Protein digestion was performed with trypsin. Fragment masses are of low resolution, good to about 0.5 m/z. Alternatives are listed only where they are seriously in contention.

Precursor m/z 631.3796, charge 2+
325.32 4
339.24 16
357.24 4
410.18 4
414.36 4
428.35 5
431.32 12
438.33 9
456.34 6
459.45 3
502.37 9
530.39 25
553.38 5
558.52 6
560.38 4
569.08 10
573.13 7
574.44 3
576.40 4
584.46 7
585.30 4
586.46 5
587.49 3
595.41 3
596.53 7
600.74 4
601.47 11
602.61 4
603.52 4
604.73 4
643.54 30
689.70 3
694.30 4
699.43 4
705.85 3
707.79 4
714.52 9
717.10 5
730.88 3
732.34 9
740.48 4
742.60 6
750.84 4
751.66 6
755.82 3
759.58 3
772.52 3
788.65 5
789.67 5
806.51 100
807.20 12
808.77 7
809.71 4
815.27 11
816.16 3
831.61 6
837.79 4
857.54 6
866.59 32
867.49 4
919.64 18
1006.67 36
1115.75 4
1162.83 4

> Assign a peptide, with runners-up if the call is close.
VGVSIYLVNGIK 99%

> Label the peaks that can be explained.
325.32 b4-H2O; 414.36 y4-NH3; 428.35 a5; 431.32 y4; 438.33 b5-H2O; 456.34 b5; 530.39 y5; 553.38 y10++; 601.47 b6-H2O; 602.61 b6-H2O isotope; 643.54 y6; 714.52 b7-H2O; 732.34 b7; 806.51 y7; 831.61 b8; 919.64 y8; 1006.67 y9; 1115.75 b11; 1162.83 y11

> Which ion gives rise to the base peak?
m/z 806.51 = y7; the last 7 residues (YLVNGIK), charge 1+.